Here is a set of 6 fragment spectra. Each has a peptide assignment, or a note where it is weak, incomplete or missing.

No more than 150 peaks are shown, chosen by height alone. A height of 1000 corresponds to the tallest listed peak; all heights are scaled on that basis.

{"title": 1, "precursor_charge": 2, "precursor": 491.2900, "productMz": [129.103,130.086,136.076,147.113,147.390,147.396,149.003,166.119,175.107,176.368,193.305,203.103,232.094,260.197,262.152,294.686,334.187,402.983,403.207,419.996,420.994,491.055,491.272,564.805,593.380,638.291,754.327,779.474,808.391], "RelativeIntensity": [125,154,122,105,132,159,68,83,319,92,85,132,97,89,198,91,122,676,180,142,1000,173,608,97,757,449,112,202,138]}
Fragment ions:
* 147.11 = y1+
* 260.20 = y2+
* 593.38 = y5+
* 779.47 = y7+
* 203.10 = b2+
* 129.10 = y1-H2O+
* 130.09 = y1-NH3+
* 175.11 = a2+
* 334.19 = int(PVH)
Assignment: TTSVPVHIK (prob. 80%)

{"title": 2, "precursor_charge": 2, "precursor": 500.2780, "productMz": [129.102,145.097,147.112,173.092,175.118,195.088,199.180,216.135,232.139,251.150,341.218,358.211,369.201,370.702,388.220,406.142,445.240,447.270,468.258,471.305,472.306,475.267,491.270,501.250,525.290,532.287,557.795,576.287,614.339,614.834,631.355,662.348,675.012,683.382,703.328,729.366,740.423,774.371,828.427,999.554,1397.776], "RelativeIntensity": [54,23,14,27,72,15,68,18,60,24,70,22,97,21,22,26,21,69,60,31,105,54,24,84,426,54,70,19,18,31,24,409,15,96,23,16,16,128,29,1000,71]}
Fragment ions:
* 175.12 = y1+
* 232.14 = y2+
* 369.20 = y3+
* 525.29 = y5+
* 662.35 = y6+
* 388.22 = y7++
* 475.27 = b4+
* 532.29 = b5+
* 631.36 = b6+
* 447.27 = a4+
* 491.27 = p-H2O++
* 999.55 = p+
Assignment: (-17.03)-QILHGVHGR (prob. 98%)
Formula: C44H70N16O11; Bond coverage: 7 of 8; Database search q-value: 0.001; Protein match: ATP-binding cassette sub-family G member 1 (LOC113497134, A0A7E5VW23); Organism: Trichoplusia ni; Order not shown by the fragments: Q1-I2

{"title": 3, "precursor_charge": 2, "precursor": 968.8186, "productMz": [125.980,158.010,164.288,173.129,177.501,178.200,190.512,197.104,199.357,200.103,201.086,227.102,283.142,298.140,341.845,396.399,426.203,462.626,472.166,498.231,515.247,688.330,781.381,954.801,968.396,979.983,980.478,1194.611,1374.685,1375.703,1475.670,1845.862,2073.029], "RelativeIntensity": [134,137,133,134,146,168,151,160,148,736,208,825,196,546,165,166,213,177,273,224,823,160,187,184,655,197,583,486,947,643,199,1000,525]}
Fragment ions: nothing assigned
Assignment: not identified

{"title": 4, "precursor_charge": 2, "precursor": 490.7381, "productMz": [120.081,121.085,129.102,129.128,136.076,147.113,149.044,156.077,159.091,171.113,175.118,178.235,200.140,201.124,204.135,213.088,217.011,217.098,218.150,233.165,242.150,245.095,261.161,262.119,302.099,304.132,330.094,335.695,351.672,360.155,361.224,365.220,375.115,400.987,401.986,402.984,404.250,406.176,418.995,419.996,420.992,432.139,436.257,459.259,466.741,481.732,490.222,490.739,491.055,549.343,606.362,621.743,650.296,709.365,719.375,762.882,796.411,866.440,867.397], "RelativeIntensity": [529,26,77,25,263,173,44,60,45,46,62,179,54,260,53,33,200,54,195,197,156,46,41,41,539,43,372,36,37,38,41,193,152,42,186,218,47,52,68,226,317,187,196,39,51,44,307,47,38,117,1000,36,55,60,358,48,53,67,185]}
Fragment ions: nothing assigned
Assignment: none found

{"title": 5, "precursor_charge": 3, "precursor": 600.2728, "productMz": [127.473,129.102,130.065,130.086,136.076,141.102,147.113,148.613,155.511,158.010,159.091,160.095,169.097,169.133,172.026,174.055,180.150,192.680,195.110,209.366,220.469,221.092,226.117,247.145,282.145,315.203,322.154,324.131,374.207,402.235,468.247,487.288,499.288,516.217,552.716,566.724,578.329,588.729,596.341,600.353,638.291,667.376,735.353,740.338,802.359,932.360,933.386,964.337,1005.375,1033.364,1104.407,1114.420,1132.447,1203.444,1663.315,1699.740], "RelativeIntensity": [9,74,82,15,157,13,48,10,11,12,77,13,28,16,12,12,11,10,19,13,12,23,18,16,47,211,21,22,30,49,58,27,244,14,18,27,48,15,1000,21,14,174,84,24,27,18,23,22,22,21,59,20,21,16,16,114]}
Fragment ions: nothing assigned
Assignment: unknown

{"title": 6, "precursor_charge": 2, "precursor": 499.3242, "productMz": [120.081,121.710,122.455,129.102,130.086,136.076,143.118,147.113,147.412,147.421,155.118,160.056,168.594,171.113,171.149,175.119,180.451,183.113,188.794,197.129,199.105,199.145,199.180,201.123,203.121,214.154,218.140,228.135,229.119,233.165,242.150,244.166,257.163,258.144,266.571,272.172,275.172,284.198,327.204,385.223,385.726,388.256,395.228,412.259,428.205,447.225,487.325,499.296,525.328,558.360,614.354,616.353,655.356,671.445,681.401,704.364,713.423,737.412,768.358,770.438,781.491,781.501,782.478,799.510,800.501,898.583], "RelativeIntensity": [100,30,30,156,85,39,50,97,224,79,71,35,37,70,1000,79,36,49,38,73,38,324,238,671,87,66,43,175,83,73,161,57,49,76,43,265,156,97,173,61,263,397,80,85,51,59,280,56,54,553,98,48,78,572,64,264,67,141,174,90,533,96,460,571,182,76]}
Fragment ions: nothing assigned
Assignment: unidentified

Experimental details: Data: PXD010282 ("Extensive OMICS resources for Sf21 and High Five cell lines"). Species in the dataset: Spodoptera frugiperda and Trichoplusia ni. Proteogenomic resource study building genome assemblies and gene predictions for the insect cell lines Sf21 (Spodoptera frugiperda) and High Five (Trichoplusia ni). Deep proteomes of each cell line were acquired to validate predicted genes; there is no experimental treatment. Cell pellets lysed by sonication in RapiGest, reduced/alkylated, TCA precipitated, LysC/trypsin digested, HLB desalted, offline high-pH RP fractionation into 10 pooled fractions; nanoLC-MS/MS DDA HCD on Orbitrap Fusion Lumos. Proteins were digested with trypsin. These are deconvoluted peaks, so an ion of higher charge, the precursor included, can appear at its 1+ m/z.